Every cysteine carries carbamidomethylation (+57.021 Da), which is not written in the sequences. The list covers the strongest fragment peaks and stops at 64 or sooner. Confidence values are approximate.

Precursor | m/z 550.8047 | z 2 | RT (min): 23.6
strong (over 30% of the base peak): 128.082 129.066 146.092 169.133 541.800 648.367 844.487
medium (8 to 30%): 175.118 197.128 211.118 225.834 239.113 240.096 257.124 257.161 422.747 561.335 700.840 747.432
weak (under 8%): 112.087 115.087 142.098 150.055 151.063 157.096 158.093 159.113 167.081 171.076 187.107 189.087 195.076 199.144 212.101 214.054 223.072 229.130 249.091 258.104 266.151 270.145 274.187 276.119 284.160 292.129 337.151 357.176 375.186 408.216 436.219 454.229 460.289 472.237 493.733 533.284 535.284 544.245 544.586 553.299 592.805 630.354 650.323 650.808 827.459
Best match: QQPVSTSVVR - 99%
Modifications: none
Explained intensity: 66%
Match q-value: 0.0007
Species: Homo sapiens
Assigned peaks: 175.118 y1, 274.187 y2, 460.289 y4, 561.335 y5, 648.367 y6, 747.432 y7, 844.487 y8, 422.747 y8^2+, 257.124 b2, 158.093 y1-NH3, 257.161 y2-NH3, 630.354 y6-H2O, 827.459 y8-NH3, 239.113 b2-H2O, 240.096 b2-NH3, 337.151 b3-NH3, 436.219 b4-NH3, 229.130 a2, 541.800 precursor-H2O^2+, 159.113 VS-CO internal, 169.133 PV-CO internal, 171.076 ST-H2O internal, 187.107 VS internal, 189.087 ST internal, 197.128 PV internal, 199.144 VV internal, 266.151 PVS-H2O internal, 276.119 STS internal, 284.160 PVS internal, 375.186 VSTS internal, 472.237 PVSTS internal, 112.087 R-NH3 immonium

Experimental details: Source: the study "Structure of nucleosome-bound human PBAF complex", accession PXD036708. The sample derives from Homo sapiens. Conditions of this sample: strain: Expi293F; material: purified recombinant PBAF complex bound to acetylated nucleosome; treatment: DSS cross-linking with ADP-BeF3. Cleavage enzyme: trypsin. Instrument: Q Exactive (fragmentation by HCD).